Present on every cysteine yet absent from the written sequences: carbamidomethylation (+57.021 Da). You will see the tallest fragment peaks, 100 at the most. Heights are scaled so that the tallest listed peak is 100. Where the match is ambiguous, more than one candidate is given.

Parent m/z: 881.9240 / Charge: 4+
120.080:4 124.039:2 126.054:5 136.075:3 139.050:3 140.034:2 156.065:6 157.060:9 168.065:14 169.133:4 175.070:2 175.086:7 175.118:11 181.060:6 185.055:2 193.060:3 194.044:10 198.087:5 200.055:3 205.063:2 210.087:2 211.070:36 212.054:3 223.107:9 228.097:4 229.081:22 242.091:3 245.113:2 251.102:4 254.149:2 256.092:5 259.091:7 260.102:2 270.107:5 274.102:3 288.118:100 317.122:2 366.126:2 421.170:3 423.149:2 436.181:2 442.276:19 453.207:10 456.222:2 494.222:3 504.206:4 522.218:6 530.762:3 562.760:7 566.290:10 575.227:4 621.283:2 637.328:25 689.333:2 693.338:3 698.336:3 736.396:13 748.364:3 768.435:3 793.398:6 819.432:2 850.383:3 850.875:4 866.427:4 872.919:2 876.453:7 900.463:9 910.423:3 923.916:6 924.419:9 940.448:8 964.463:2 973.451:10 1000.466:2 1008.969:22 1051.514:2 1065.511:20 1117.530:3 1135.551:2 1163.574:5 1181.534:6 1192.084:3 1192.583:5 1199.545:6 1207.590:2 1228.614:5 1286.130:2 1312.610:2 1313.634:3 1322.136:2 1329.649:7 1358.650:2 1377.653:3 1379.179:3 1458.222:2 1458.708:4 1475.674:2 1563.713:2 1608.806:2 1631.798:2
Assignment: DSAFTPAHWWLYSHFVALPVGW[Oxidation]GM[Oxidation]VAIYDR
Conf.: moderate, 75%
Precursor neutral mass: 3523.667 Da
Annotation:
- 175.118: y1+
- 453.207: y3+
- 566.290: y4+
- 637.328: y5+
- 736.396: y6+
- 940.448: y8+
- 698.336: y12++
- 274.102: b3+
- 421.170: b4+
- 522.218: b5+
- 1312.610: b11+
- 1475.674: b12+
- 850.383: b14++
- 923.916: b15++
- 973.451: b16++
- 1008.969: b17++
- 1065.511: b18++
- 1163.574: b20++
- 1192.084: b21++
- 1117.530: b29+++
- 436.181: y3-NH3+
- 819.432: y7-CH4SO+
- 876.453: y8-CH4SO+
- 562.760: y9-H2O++
- 1135.551: y10-CH4SO+
- 1377.653: y12-H2O+
- 689.333: y12-H2O++
- 185.055: b2-H2O+
- 256.092: b3-H2O+
- 504.206: b5-H2O+
- 175.070: a2+
- 494.222: a5+
- 254.149: int. PVG
- 317.122: int. GW[Oxidation]G
- 456.222: int. PVGW[Oxidation]
- 120.080: immonium F
- 136.075: immonium Y
- 924.419: b15++ iso1
- 1192.583: b21++ iso1

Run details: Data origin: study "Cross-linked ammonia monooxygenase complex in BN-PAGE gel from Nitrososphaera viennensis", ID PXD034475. The analysed material came from Nitrososphaera viennensis EN76. Sample details: strain: EN76; material: membrane protein complex (ammonia monooxygenase band); treatment: DSSO cross-linking; medium: freshwater medium with ammonium chloride and pyruvate, continuous culture; extract: DDM membrane extract, BN-PAGE band 7. The digesting enzyme was trypsin. Which instrument and fragmentation? Q Exactive HF and HCD.